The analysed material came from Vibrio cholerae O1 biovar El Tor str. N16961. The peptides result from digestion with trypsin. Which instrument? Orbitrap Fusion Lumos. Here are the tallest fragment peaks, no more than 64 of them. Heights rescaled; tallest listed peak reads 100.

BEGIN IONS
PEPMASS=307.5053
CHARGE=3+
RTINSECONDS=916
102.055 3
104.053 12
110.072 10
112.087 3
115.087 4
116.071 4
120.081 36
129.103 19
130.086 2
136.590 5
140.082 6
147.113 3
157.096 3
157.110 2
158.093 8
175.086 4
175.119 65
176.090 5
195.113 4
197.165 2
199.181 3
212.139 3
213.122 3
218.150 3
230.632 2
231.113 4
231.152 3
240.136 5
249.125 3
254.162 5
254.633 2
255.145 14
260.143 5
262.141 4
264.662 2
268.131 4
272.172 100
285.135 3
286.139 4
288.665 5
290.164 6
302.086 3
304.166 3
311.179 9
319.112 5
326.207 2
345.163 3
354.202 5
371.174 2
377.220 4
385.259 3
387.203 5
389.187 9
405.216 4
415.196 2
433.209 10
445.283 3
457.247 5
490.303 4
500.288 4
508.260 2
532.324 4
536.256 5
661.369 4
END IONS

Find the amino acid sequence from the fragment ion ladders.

The precursor appears at m/z 307.5053 with charge 3+; its neutral mass is 919.494 Da.

y series read C-terminus first; origin at water plus a proton (19.018):
y1 175.119: +156.101 = R
y2 272.172: +97.053 = P
y3 385.259: +113.087 = L/I
y4 532.324: +147.065 = F
y5 661.369: +129.045 = E
From the final y ion to the whole peptide (MH+): 259.13 = a gap, perhaps K + M

Beginning at a proton (1.007), read the b ions from the N-terminus:
b2 260.143: +259.136 = a gap, perhaps K + M
b3 389.187: +129.044 = E
b4 536.256: +147.069 = F
What remains between the final b ion and the whole peptide (MH+, less water)? 366.23 = an unread stretch

These singly charged ions give only part of the sequence: [gap 259.136]EFLPR. Read L as L or I.

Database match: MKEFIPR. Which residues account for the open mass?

MK weighs 259.135, for the gap of 259.136.
The whole peptide comes to 919.495 Da, against 919.494 measured.

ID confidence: 0.98
Explained peaks: 272.17 = y2, 175.12 = y1, 120.08 = imm. F, 255.15 = y2-NH3, 104.05 = imm. M, 389.19 = b3, 158.09 = y1-NH3, 136.59 = y2^2, 536.26 = b4, 387.20 = internal-KEF-H2O, 254.16 = y2-H2O, 260.14 = b2, 532.32 = y4, 661.37 = y5, 405.22 = internal-KEF, 112.09 = imm. R-NH3, 385.26 = y3, 102.06 = imm. E, 371.17 = b3-H2O, 157.11 = y1-H2O, 508.26 = a4